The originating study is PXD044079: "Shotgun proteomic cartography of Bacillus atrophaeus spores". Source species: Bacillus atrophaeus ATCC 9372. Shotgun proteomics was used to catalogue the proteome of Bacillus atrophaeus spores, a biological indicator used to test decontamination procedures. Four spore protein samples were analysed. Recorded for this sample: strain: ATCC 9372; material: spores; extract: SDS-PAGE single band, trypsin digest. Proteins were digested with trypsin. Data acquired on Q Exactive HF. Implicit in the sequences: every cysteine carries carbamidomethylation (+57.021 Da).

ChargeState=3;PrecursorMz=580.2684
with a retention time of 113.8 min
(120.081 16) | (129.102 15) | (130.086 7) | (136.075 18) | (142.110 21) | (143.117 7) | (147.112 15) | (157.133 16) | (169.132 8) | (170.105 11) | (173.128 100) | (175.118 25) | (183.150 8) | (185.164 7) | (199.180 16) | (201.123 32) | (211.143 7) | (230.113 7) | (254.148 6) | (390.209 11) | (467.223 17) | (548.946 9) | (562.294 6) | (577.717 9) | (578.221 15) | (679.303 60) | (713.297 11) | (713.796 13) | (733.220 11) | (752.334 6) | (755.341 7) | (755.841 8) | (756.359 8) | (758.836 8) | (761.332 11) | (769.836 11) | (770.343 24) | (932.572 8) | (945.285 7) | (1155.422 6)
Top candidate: SLLSAIPLPDPDYER with an iron(III) ion in place of three protons (+52.911 Da); the site is not settled
Probability correct: 40%
Also possible: something unlisted 60%
Peak annotations: 136.075 is imm Y, 173.128 is a2, 175.118 is y1, 183.150 is internal IP-CO, 201.123 is b2, 211.143 is internal IP, 467.223 is y3, 577.717 is y9++, 679.303 is y5, 713.297 is y12++, 713.796 is y12++ isotope, 769.836 is y13++